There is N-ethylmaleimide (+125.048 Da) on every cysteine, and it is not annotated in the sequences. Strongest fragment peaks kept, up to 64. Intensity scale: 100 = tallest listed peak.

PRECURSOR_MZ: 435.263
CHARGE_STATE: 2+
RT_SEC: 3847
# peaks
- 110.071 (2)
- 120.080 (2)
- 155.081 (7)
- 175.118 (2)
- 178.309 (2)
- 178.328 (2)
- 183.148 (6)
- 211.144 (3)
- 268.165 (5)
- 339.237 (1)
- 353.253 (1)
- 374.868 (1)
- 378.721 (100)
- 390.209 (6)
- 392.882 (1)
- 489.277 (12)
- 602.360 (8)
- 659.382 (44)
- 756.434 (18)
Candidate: LPGLVNTR (almost certain)
Formula: C38H68N12O11; Intensity explained: 94%; Backbone bonds with an ion: 6 of 7; Observed mass: 868.511 Da; Specificity: one end was not made by the enzyme; Residues whose order the peaks leave open: N6-T7
Fragment ions: 175.118 -> y_1+; 390.209 -> y_3+; 489.277 -> y_4+; 602.360 -> y_5+; 659.382 -> y_6+; 756.434 -> y_7+; 378.721 -> y_7++; 211.144 -> b_2+; 268.165 -> b_3+; 183.148 -> a_2+; 155.081 -> internal-PG

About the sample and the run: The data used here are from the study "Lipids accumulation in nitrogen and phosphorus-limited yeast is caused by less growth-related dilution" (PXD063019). Organisms in this study: Yarrowia lipolytica and Rhodotorula toruloides. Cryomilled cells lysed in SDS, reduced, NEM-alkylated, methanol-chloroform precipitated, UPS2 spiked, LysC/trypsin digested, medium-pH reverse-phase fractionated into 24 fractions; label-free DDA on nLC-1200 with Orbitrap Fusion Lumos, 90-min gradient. The sample: strain: IFO0880; material: cells; method: label-free data-dependent acquisition, Orbitrap Fusion Lumos. Digestion was done with trypsin. The fragments were produced by HCD.